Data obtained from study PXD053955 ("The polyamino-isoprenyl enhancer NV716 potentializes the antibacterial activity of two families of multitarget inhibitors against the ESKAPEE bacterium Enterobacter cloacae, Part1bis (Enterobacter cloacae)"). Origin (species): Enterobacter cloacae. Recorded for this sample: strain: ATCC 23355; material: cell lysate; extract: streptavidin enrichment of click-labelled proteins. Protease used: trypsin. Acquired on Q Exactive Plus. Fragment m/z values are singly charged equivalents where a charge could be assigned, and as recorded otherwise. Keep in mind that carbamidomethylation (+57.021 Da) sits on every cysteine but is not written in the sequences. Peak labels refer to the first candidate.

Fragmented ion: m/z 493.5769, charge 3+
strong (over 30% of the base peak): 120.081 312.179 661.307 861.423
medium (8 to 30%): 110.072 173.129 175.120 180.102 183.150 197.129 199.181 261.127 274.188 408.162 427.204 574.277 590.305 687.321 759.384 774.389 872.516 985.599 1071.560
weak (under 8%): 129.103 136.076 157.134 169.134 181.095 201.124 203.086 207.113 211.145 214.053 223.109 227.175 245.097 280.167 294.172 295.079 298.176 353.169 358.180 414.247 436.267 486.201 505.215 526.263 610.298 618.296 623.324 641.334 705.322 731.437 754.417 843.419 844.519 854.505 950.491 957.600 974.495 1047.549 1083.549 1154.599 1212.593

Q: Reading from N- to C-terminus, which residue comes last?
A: Arginine, written R.

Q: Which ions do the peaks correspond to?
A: 175.120: y1 +R; 312.179: y2 +H; 427.204: y3 +D; 574.277: y4 +F; 661.307: y5 +S; 774.389: y6 +L; 861.423: y7 +S; 974.495: y8 +I; 1071.560: y9 +P; 261.127: b2 +LM(ox); 408.162: b3 +M(ox); 505.215: b4 +P; 618.296: b5 +I; 843.419: y7-18; 1154.599: y10-64; 197.129: b2-64; 641.334: b6-64; 687.321: b6-18; 754.417: b7-64; 590.305: a5; 173.129: internal-IS-28; 183.150: internal-PI-28; 201.124: internal-IS; 211.145: internal-PI; 245.097: internal-M(ox)P; 280.167: internal-PIS-18; 295.079: internal-M(ox)M(ox); 298.176: internal-PIS; 358.180: internal-M(ox)PI; 110.072: imm H; 120.081: imm F

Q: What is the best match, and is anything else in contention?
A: LM(ox)M(ox)PISLSFDHR (prob. 99%)

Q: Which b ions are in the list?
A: b2, b3, b4 and b5.

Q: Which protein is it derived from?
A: Acetyltransferase component of pyruvate dehydrogenase complex (aceF, A0A330G8K1), residues 596 to 607; number of other genes with the same peptide: 2.